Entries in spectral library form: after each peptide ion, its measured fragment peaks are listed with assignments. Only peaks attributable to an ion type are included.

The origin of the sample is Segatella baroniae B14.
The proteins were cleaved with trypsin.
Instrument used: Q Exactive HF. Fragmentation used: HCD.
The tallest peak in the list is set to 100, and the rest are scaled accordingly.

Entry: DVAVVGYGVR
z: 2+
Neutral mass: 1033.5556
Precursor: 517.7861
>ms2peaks
m/z: 72.0816, rel: 39, ion: imm V;
m/z: 136.0761, rel: 10, ion: imm Y;
m/z: 143.1182, rel: 16, ion: int(VA-CO);
m/z: 171.1131, rel: 12, ion: int(VA);
m/z: 175.1194, rel: 15, ion: y1;
m/z: 187.1081, rel: 100, ion: a2;
m/z: 215.1031, rel: 78, ion: b2;
m/z: 286.1402, rel: 74, ion: b3;
m/z: 314.1859, rel: 15, ion: y3-NH3;
m/z: 331.2097, rel: 5, ion: y3;
m/z: 357.2145, rel: 5, ion: a4;
m/z: 377.1808, rel: 11, ion: int(VGYG);
m/z: 385.2091, rel: 13, ion: b4;
m/z: 494.2723, rel: 8, ion: y4;
m/z: 551.2947, rel: 53, ion: y5;
m/z: 650.3636, rel: 73, ion: y6;
m/z: 749.4322, rel: 26, ion: y7;
m/z: 820.4699, rel: 40, ion: y8
END
Match confidence: confident, 99%